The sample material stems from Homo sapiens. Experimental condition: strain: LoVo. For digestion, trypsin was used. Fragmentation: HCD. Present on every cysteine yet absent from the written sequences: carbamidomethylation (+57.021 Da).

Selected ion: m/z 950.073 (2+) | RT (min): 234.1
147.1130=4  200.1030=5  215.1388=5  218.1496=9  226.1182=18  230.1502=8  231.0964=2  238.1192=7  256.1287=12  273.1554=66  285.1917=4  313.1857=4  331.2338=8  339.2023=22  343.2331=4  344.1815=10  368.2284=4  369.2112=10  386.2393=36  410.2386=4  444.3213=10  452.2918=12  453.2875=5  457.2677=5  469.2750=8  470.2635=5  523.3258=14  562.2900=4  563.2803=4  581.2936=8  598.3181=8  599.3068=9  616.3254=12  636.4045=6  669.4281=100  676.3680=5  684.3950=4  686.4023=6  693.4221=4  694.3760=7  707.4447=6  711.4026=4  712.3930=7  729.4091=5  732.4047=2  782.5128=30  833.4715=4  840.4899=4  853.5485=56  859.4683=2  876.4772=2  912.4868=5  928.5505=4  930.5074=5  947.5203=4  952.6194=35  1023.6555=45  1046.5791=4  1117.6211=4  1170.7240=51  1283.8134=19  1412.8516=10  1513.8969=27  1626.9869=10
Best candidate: (carb)-TKITELFAVALPQLLAK
Confidence: 98%
Chemical formula: C89H151N21O24 | Intensity explained: 85% | Cleavages seen: 14 of 16 | Organism: Homo sapiens | Observed mass: 1898.131 Da | Residues the ladder does not order: T1-K2, P12-Q13
Matched peaks:
669.4281 y6
273.1554 b2
853.5485 y8
1170.7240 y11
1023.6555 y10
386.2393 b3
952.6194 y9
782.5128 y7
1513.8969 y14
339.2023 int. LPQ
1283.8134 y12
226.1182 int. PQ
523.3258 int. PQLLA
616.3254 b5
256.1287 b2-NH3
344.1815 int. ITE
369.2112 b3-NH3
1626.9869 y15
1412.8516 y13
444.3213 y4
218.1496 y2
599.3068 b5-NH3
598.3181 b5-H2O
331.2338 y3
469.2750 b4-H2O
712.3930 b6-NH3
457.2677 int. ITEL
470.2635 b4-NH3
729.4091 b6
215.1388 int. IT
147.1130 y1
368.2284 b3-H2O
343.2331 int. KIT
1046.5791 b9
1117.6211 b10
410.2386 int. ALPQ
711.4026 b6-H2O
947.5203 b8
876.4772 b7
231.0964 int. TE